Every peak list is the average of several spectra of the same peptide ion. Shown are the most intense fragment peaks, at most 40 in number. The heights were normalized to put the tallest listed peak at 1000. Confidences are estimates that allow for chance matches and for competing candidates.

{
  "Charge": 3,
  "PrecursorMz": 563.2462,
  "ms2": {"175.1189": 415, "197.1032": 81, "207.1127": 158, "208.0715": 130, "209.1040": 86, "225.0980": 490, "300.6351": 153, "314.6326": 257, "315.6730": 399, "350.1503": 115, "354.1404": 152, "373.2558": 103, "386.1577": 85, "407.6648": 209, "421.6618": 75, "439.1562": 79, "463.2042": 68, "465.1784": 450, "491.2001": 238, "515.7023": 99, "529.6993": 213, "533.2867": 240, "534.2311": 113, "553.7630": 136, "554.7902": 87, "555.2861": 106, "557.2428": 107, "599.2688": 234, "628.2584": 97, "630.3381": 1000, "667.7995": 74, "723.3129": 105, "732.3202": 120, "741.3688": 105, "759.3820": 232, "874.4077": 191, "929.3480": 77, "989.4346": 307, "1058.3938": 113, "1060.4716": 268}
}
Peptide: SHEHHADDEPC(+57.02)VVR [firm, 99%]
PTMs: carbamidomethylation on C11; Explained intensity: 87%; Backbone bonds with an ion: 12 of 13; From protein: Glutamate--tRNA ligase (gltX, P04805); Taxon: Escherichia coli; Residues whose order the peaks leave open: none
Peak annotations:
- 175.1189: y1
- 197.1032: a2
- 209.1040: internal HA
- 225.0980: b2
- 314.6326: b5 2+
- 315.6730: y5 2+
- 350.1503: b6 2+
- 354.1404: b3
- 373.2558: y3
- 407.6648: b7 2+
- 439.1562: internal HADD
- 463.2042: a4
- 465.1784: b8 2+
- 491.2001: b4
- 529.6993: b9 2+
- 533.2867: y4
- 534.2311: y13 3+
- 557.2428: precursor-H2O 3+
- 599.2688: y10 2+
- 628.2584: b5
- 630.3381: y5
- 667.7995: y11 2+
- 723.3129: y12-H2O 2+
- 732.3202: y12 2+
- 741.3688: y6-H2O
- 759.3820: y6
- 874.4077: y7
- 929.3480: b8
- 989.4346: y8
- 1058.3938: b9
- 1060.4716: y9

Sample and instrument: Biological source: Escherichia coli. Precursor fragmentation: HCD.